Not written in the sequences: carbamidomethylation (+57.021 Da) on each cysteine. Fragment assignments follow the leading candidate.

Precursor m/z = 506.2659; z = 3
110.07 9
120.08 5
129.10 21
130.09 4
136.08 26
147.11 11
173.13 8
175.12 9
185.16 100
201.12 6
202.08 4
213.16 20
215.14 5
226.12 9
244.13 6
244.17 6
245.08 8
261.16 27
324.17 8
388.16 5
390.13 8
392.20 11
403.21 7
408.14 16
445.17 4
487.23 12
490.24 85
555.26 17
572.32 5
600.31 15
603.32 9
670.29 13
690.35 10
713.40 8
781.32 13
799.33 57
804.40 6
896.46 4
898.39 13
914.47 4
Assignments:
ion	m/z
y1 +R	175.12
y3 +NN	403.21
y4 +S	490.24
y5 +I	603.32
y6 +S	690.35
y7 +N	804.40
b3 +VSH	324.17
b4 +Y	487.23
b5 +I	600.31
b6 +I	713.40
b8 +NS	914.47
b8-H2O	896.46
a5	572.32
internal SHY	388.16
immonium H	110.07
immonium Y	136.08
Candidate: VSHYIINSISNNR
How sure: firm, 99%
PTMs: none
Calculated mass: 1515.7794 Da
Cleavages seen: 9 of 12
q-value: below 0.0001
Probable co-eluting peptide: LVEDYMNK, charge 2, m/z 506.24; its peaks: y1 147.11, b2 213.16, y2 261.16, y3 392.20, y4 555.26, y5 670.29, y6 799.33, y7 898.39

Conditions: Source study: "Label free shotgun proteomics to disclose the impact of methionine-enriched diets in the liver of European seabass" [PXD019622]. Biological source: Dicentrarchus labrax. Experimental condition: material: liver; time: 85 days of feeding. Enzyme used for proteolysis: trypsin. MS used: Q Exactive.